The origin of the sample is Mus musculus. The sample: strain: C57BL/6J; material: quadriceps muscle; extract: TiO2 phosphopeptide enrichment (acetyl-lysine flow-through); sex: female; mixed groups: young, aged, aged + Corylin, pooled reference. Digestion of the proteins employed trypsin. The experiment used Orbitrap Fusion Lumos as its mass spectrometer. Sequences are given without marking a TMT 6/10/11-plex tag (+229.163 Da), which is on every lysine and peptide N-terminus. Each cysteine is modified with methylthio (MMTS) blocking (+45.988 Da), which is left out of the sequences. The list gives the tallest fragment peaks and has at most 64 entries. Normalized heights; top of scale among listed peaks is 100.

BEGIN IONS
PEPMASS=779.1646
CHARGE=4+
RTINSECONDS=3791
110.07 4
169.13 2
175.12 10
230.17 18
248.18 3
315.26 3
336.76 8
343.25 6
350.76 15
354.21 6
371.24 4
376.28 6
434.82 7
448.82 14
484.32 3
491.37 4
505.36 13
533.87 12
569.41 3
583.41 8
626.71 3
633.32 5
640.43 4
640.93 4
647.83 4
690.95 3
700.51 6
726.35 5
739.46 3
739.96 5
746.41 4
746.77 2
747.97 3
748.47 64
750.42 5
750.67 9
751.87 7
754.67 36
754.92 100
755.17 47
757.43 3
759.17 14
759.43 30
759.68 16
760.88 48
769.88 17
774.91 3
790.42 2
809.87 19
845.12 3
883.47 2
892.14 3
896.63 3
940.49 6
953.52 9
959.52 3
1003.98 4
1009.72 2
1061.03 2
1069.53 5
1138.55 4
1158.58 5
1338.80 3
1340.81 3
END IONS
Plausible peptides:
- LKPVIGVNTDPERS[Phospho]EGHLCLPVR, secure
Intensity explained: 75%
Bond coverage: 18 of 22
Source protein: NAD kinase 2, mitochondrial (Nadk2, Q8C5H8)
Precursor neutral mass: 3112.629 Da
Residues whose order the peaks leave open: P3-V4, P11-R13, P21-V22
Explained peaks: 175.12 y1; 371.24 y3; 484.32 y4; 633.32 y5; 746.41 y6; 883.47 y7; 940.49 y8; 1069.53 y9; 809.87 y13++; 343.25 b1; 700.51 b2; 350.76 b2++; 896.63 b4; 448.82 b4++; 1009.72 b5; 505.36 b5++; 533.87 b6++; 583.41 b7++; 640.43 b8++; 690.95 b9++; 748.47 b10++; 626.71 b13+++; 354.21 y3-NH3; 1138.55 y10-H3PO4; 647.83 y11-H3PO4++; 760.88 y13-H3PO4++; 1003.98 y18-H3PO4++; 1158.58 y21-H3PO4++; 739.46 b10-H2O++; 739.96 b10-NH3++; 315.26 a1; 754.67 p-H3PO4++++; 774.91 p-NH3++++; 110.07 Imm-H; 230.17 intact tag; 640.93 b8++ isotope; 754.92 p-H3PO4++++ isotope; 755.17 p-H3PO4++++ 2nd isotope